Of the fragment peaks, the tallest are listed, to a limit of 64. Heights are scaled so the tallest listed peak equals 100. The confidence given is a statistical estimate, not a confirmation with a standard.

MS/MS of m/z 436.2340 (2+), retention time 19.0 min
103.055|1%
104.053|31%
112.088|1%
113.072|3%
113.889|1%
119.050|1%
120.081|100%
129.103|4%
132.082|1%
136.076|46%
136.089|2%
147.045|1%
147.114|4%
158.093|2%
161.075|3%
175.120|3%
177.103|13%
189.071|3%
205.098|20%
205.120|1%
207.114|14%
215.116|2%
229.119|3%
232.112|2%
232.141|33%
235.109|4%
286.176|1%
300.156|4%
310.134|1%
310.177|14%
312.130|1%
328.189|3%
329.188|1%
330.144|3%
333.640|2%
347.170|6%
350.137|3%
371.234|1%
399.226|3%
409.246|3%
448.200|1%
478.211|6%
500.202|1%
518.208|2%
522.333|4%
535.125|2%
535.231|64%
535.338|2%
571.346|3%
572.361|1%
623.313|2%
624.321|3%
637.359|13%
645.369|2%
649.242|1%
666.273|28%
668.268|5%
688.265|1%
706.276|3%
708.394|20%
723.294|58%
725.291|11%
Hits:
* YADLVYK - 99%
Formula: C42H62N8O12
Monoisotopic mass: 870.4487 Da
Precursor mass error: +5.4 ppm
Intensity explained: 24%
Cleavages seen: 6 of 6
Protein: Argininosuccinate synthase (argG, P61527)
Residues: 307-313
Taxon: Methanococcus maripaludis
Observed mass: 870.453 Da
Order not shown by the fragments: none
Peaks accounted for: y(1)-H2O = 129.103, immonium Y = 136.076, y(1) = 147.114, a(2) = 207.114, b(2) = 235.109, internal ADL = 300.156, y(2) = 310.177, internal DLV = 328.189, b(3) = 350.137, internal ADLV = 399.226, y(3) = 409.246, y(4) = 522.333, y(5) = 637.359, y(6) = 708.394
Probable co-eluting peptide: FGMGMDGR/2 at m/z 435.69, with y(1) = 175.120, b(2) = 205.098, y(2) = 232.141, y(3) = 347.170, y(4) = 478.211, y(5) = 535.231, y(6) = 666.273, y(7) = 723.294

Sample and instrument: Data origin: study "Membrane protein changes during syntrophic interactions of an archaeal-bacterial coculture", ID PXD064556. The study's record names Nitratidesulfovibrio vulgaris str. Hildenborough and Methanococcus maripaludis S2. Experimental condition: material: whole cells; medium: CCMA medium, anaerobic, 37 °C; time: stationary phase. The proteins underwent trypsin digestion. Acquired on Orbitrap Exploris 480 with HCD.